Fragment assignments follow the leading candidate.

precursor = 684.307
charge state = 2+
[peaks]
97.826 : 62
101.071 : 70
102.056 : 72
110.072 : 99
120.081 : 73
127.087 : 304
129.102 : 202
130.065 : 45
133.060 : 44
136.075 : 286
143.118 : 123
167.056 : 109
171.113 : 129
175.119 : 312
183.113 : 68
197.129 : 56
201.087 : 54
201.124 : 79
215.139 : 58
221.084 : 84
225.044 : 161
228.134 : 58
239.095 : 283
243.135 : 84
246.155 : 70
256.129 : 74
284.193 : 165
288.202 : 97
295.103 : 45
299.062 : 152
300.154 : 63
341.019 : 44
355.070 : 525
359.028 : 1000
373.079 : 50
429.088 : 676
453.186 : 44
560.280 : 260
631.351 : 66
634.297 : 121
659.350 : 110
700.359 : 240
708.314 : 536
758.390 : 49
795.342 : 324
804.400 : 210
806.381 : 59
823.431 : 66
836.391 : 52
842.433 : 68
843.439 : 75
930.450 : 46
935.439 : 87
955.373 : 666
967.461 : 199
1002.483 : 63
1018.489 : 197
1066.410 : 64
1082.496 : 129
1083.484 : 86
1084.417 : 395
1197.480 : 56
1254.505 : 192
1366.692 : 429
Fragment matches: 102.056 (imm. E); 120.081 (imm. F); 143.118 (a2+); 171.113 (b2+); 175.119 (y1+); 284.193 (b3+); 300.154 (internal GLE); 708.314 (y5+); 795.342 (y6+); 955.373 (y7+); 1066.410 (y8-H2O+); 1084.417 (y8+); 1197.480 (y9+); 1254.505 (y10+)
Candidate peptides:
* LGLEC[Carbamidomethyl]SPC[Carbamidomethyl]FER: 99%
Formula: C57H90N16O19S2 | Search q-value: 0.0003 | Precursor neutral mass: 1366.599 Da | Order not shown by the fragments: P7-E10

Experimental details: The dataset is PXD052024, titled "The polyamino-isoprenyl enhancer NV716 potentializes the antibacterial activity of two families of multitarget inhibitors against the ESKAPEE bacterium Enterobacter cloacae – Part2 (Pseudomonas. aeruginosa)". Sampled organism(s): Pseudomonas aeruginosa BWHPSA046. Sample conditions: strain: PAO1; material: total cell lysate; extract: streptavidin enrichment of desthiobiotin-clicked proteins. Enzymatic digestion was performed using trypsin. Spectra were acquired on Q Exactive Plus. Fragment m/z values are singly charged equivalents where a charge could be assigned, and as recorded otherwise.